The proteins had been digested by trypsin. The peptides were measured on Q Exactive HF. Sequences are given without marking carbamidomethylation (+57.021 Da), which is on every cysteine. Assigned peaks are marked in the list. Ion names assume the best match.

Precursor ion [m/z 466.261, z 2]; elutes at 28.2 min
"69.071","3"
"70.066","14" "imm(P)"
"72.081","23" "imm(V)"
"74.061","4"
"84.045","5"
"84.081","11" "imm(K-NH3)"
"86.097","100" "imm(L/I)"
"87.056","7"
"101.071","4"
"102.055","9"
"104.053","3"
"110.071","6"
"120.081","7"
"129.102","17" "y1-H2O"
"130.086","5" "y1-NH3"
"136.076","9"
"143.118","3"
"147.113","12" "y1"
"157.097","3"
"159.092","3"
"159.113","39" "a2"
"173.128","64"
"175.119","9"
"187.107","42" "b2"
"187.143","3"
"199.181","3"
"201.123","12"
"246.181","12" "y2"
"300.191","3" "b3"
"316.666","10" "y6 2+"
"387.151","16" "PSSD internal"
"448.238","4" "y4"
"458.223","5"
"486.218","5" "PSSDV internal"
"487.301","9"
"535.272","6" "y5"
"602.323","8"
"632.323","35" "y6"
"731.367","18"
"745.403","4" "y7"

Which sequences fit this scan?
1. SVIPSSDVK	0.99

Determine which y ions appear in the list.
y1, y2, y4, y5, y6 and y7.

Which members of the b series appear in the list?
b2 and b3.